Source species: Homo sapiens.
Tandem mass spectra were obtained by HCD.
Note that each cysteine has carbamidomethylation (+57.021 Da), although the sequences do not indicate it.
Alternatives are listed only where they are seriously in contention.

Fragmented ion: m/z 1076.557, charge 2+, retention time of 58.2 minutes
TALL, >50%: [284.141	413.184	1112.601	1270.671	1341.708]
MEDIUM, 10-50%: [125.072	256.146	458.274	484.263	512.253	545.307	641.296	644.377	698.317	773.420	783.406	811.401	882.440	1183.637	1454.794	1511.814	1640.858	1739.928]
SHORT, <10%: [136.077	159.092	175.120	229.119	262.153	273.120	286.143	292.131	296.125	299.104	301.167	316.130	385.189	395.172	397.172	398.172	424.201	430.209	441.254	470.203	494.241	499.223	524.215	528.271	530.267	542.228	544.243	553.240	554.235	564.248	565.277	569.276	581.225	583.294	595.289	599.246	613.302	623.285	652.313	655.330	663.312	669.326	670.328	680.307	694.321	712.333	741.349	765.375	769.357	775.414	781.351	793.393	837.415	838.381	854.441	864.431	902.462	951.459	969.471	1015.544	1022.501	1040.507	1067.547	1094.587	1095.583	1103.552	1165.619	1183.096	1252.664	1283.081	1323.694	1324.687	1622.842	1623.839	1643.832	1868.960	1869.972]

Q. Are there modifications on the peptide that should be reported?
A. No, none to report.

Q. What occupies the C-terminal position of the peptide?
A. R (arginine).

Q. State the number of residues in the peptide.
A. A total of 20 residues.

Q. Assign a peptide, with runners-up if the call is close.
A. PWEVEGLASAPIEEVSPVSR
Assignment confidence: 99%

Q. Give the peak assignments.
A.
ion	m/z
y10	1112.601
b3	413.184
y12	1270.671
b2	284.141
y13	1341.708
b4	512.253
y11	1183.637
y15	1511.814
a2	256.146
b5	641.296
y4	458.274
y5	545.307
a7	783.406
y16	1640.858
b7	811.401
b8	882.440
b6	698.317
y7	773.420
y14	1454.794
y6	644.377
y17	1739.928
y8	902.462
y18 M+1	1869.972
internal-WE	316.130
b9-H2O	951.459
b10-H2O	1022.501
a8	854.441
b9	969.471
W immonium	159.092
y18	1868.960
a5	613.302
b10	1040.507
y2	262.153
y1	175.120
a3	385.189
b6-H2O	680.307
b5-H2O	623.285
y16-NH3	1623.839
b8-H2O	864.431
b7-H2O	793.393
p-H2O++	1067.547
a6	670.328
y16-H2O	1622.842
y9	1015.544
b3-H2O	395.172
y10-NH3	1095.583
y12-H2O	1252.664
y13-NH3	1324.687
internal-VEG	286.143
b4-H2O	494.241
y13-H2O	1323.694
internal-PIEEVS	655.330
internal-EV	229.119
y11-H2O	1165.619
internal-WEVE	544.243
y10-H2O	1094.587